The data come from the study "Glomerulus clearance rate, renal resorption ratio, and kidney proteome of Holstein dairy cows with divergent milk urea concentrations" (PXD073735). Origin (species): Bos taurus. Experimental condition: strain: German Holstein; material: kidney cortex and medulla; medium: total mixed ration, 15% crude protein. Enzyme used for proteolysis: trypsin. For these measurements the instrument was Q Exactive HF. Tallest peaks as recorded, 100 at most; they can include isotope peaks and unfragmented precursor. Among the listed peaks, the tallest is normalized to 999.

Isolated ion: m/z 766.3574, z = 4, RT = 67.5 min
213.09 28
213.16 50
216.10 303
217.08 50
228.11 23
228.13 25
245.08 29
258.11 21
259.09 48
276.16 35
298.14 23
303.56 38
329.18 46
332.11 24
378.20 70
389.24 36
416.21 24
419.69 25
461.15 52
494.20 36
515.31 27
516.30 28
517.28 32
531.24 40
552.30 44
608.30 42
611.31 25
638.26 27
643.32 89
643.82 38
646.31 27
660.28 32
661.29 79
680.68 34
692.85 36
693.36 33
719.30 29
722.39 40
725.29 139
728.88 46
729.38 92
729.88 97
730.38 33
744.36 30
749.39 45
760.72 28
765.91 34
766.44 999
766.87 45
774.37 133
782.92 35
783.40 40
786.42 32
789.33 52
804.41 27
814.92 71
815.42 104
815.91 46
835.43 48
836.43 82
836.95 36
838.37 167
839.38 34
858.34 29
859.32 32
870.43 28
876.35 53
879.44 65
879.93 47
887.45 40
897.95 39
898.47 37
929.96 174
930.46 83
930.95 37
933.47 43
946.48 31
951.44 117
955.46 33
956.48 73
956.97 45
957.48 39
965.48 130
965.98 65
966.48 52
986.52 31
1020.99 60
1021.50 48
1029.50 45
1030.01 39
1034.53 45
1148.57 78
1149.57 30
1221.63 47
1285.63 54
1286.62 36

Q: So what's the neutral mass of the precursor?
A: The m/z less the proton mass (1.00728), all multiplied by 4, is 3061.400 Da.

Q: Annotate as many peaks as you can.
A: 608.30 (y5+); 835.43 (y7+ +NL); 1034.53 (y9+ +AQ); 1148.57 (y10+ +N); 1285.63 (y11+ +H); 643.32 (y11++); 692.85 (y12++ +V); 749.39 (y13++ +L); 814.92 (y14++ +M); 879.44 (y15++ +E); 929.96 (y16++ +T); 965.48 (y17++ +A); 1029.50 (y18++ +Q); 216.10 (b2+ +TN); 329.18 (b3+ +I); 416.21 (b4+ +S); 531.24 (b5+ +D); 660.28 (b6+ +E); 789.33 (b7+ +E); 876.35 (b8+ +S); 946.48 (y8-NH3+); 1221.63 (y11-CH4SO+); 870.43 (y15-H2O++); 956.48 (y17-H2O++); 1020.99 (y18-NH3++); 858.34 (b8-H2O+); 859.32 (b8-NH3+); 213.16 (internal LV); 217.08 (internal ES); 228.13 (internal NI); 245.08 (internal DE); 258.11 (internal EQ); 259.09 (internal EE); 332.11 (internal SDE); 461.15 (internal SDEE); 643.82 (y11++ iso1); 693.36 (y12++ iso1); 815.42 (y14++ iso1); 930.46 (y16++ iso1); 930.95 (y16++ iso2); 965.98 (y17++ iso1); 966.48 (y17++ iso2); 1021.50 (y18-NH3++ iso1); 1030.01 (y18++ iso1); 1149.57 (y10+ iso1); 1286.62 (y11+ iso1)

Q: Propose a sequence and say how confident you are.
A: TNISDEESEQATEMLVHNAQNLM(ox)QSVK
P(correct): 0.99

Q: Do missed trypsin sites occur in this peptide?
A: Zero missed sites.

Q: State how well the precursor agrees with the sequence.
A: Theoretical m/z 766.3565; mass error +1.2 ppm.

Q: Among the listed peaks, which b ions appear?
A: b2, b3, b4, b5, b6, b7 and b8.

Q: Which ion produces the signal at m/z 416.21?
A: The signal at m/z 416.21 corresponds to b4+, namely the first 4 residues (TNIS), charge 1+.